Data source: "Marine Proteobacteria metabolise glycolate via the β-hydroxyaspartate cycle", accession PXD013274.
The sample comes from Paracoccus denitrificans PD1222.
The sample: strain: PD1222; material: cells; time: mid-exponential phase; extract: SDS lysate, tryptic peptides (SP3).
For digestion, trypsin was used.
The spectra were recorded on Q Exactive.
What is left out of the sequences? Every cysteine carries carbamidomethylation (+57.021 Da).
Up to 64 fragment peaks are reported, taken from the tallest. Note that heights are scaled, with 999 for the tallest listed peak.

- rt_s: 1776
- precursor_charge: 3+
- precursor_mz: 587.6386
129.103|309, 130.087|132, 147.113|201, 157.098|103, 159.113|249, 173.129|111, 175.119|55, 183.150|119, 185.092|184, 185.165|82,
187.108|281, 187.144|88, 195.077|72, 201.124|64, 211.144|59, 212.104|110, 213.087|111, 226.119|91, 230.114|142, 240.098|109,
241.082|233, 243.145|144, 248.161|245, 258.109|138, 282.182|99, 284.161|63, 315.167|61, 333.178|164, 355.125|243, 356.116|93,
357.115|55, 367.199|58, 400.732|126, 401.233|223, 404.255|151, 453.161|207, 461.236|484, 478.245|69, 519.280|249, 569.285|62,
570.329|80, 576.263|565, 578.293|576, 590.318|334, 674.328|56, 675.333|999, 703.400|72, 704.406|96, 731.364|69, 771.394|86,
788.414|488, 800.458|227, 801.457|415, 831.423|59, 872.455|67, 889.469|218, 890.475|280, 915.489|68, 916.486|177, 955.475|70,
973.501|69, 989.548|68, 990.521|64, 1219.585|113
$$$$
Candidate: VSINKDNTTIVDGAGEK
Certainty: almost certain, 99%
Modifications: none
Formula: C73H125N21O29
Bonds covered: 12 of 16
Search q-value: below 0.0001
Order not fixed by the main ion series: N4-K5, D6-N7, G13-A14, G15-E16
Peak identities: 147.11 = y1; 333.18 = y3; 461.24 = y5; 576.26 = y6; 675.33 = y7; 788.41 = y8; 889.47 = y9; 990.52 = y10; 1219.59 = y12; 731.36 = y14²⁺; 831.42 = y16²⁺; 187.11 = b2; 771.39 = b7; 872.46 = b8; 973.50 = b9; 129.10 = y1-H2O; 130.09 = y1-NH3; 315.17 = y3-H2O; 282.18 = b3-H2O; 955.48 = b9-H2O; 478.25 = b9-H2O²⁺; 159.11 = a2; 173.13 = internal-SI-CO; 201.12 = internal-SI; 240.10 = internal-AGE-H2O; 243.15 = internal-NK; 258.11 = internal-AGE